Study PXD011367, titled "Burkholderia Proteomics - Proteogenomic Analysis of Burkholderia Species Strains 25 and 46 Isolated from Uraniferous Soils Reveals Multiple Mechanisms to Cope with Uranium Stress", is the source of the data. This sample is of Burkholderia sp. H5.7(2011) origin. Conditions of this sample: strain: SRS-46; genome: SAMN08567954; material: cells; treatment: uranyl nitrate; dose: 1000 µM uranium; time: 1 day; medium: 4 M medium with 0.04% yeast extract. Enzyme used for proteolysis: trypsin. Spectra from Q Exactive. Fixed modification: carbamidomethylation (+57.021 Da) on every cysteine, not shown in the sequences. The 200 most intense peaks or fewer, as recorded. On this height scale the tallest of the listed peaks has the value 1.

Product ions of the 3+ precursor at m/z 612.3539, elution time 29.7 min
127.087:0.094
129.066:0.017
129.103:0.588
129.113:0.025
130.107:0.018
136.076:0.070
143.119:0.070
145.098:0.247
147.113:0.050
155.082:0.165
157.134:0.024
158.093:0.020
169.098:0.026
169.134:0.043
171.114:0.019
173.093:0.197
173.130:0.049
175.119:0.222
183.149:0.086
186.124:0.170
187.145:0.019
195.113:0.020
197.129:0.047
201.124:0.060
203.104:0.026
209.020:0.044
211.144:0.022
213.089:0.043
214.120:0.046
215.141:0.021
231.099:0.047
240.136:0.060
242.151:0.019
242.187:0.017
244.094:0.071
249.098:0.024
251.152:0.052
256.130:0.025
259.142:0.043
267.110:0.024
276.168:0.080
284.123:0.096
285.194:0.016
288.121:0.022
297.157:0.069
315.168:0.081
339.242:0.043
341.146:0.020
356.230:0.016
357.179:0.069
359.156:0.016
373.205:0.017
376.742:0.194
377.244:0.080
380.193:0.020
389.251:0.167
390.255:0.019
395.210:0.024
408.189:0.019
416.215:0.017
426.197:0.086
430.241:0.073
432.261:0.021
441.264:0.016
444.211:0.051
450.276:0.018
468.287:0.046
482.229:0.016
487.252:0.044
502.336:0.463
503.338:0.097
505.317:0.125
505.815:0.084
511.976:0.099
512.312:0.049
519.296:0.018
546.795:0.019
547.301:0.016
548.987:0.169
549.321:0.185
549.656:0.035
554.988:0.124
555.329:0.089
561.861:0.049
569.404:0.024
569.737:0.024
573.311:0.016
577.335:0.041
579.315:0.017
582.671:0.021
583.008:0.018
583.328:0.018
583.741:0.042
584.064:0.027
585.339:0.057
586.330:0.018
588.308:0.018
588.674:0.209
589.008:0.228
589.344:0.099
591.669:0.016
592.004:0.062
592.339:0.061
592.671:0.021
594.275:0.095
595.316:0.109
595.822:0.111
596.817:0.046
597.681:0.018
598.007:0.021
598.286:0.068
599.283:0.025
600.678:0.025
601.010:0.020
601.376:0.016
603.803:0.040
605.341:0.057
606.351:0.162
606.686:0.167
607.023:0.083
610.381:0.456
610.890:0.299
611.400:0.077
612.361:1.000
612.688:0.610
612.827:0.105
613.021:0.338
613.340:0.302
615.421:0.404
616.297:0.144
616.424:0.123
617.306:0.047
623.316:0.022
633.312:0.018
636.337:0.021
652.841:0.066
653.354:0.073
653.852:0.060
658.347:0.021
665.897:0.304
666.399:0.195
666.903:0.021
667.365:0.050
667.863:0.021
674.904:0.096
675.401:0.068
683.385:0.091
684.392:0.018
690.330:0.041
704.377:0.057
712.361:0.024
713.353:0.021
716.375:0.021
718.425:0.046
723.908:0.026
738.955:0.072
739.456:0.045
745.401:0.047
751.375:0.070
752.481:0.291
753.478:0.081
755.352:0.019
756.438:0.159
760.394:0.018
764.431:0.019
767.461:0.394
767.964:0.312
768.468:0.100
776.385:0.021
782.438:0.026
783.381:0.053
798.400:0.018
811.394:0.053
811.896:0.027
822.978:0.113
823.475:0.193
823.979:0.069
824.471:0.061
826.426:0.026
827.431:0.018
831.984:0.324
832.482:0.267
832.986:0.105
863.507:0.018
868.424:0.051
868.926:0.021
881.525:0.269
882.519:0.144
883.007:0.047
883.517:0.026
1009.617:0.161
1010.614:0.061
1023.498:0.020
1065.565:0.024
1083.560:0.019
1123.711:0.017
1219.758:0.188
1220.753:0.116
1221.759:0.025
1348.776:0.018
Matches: no confident match
Neutral mass: 1834.040 Da